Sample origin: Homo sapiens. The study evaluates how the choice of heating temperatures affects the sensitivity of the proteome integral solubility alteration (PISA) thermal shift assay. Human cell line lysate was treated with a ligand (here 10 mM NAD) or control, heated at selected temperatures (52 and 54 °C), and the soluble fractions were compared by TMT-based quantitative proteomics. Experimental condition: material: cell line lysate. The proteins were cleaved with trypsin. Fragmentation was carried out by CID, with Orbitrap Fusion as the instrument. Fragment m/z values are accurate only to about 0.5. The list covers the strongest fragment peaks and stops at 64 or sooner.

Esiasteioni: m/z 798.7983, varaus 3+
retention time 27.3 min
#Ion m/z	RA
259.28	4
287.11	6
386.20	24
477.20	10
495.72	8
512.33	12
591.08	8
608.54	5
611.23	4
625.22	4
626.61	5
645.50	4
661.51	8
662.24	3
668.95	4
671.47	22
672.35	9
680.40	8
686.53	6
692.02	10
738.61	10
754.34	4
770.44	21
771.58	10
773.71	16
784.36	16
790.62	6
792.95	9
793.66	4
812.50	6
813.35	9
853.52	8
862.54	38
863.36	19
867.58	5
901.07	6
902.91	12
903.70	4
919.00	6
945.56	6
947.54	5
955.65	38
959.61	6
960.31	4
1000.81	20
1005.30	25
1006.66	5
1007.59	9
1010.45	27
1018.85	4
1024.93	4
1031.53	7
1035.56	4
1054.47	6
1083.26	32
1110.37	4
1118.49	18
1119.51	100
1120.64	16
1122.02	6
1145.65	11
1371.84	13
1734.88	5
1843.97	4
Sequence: (+229.16)-GVVGEVPRPEQVQEALTK(+229.16) (firm)
Modified residues: a TMT 6/10/11-plex tag on the N-terminus and a TMT 6/10/11-plex tag on K18; Theoretical neutral mass: 2393.3684 Da; Precursor error: +1.9 ppm; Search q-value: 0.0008
What each peak is: y(2) at 477.20 | y(4) at 661.51 | y(8) at 1145.65 | y(10) at 1371.84 | y(10)(2+) at 686.53 | y(12)(2+) at 813.35 | y(13)(2+) at 862.54 | y(15)(2+) at 955.65 | y(16)(2+) at 1005.30 | y(17)(2+) at 1054.47 | b(1) at 287.11 | b(2) at 386.20 | b(5) at 671.47 | b(6) at 770.44 | b(8)(2+) at 512.33 | b(10)(2+) at 625.22 | b(15)(2+) at 902.91 | b(16)(2+) at 959.61 | b(17)(2+) at 1010.45 | y(13)-18(2+) at 853.52 | b(8)-17 at 1006.66 | b(11)-18(2+) at 680.40 | a(1) at 259.28 | precursor-18(3+) at 792.95 | b(5)+i at 672.35 | b(6)+i at 771.58